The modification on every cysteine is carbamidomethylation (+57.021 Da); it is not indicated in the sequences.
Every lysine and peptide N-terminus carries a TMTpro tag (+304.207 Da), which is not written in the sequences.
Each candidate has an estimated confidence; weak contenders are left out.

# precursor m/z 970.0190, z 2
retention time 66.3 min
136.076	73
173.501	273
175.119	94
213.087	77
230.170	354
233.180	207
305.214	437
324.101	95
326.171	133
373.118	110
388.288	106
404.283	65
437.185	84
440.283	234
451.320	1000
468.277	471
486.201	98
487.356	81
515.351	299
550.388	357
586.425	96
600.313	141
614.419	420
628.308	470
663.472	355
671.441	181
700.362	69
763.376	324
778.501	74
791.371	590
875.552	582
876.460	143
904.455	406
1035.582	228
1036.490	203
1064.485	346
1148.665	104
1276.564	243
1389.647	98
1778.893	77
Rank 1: YCYICPDIVK
Match confidence: firm, 99%
Alternatives: none close
Calculated mass: 1938.0240 Da | Error: -0.3 ppm | Explained intensity: 76% | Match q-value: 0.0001 | From protein: Actin related protein 3B (Actr3b, A0ABK0LJX9) | Protein positions: 275-284 | Species: Rattus norvegicus | Precursor neutral mass: 1938.023 Da
Peak labels: y1 = 451.320 | b3 = 791.371 | y5 = 875.552 | b1 = 468.277 | b2 = 628.308 | intact tag = 305.214 | b4 = 904.455 | y2 = 550.388 | y3 = 663.472 | b5 = 1064.485 | a3 = 763.376 | b7 = 1276.564 | a1 = 440.283 | y6 = 1035.582 | a5 = 1036.490 | a4 = 876.460 | a2 = 600.313 | internal-PDI = 326.171 | internal-CPD = 373.118 | y7 = 1148.665 | b8 = 1389.647 | internal-ICPD = 486.201 | internal-CY = 324.101 | internal-CYI = 437.185 | internal-PD = 213.087 | y4 = 778.501 | imm(Y) = 136.076

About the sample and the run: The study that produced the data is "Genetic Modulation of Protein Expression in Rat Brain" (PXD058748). Taxon: Rattus norvegicus. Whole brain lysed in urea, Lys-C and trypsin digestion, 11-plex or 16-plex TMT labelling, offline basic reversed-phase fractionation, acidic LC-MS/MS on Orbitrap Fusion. The sample: material: whole brain. Proteins were subjected to digestion with trypsin. Fragmentation was carried out by HCD, with Orbitrap Fusion as the instrument.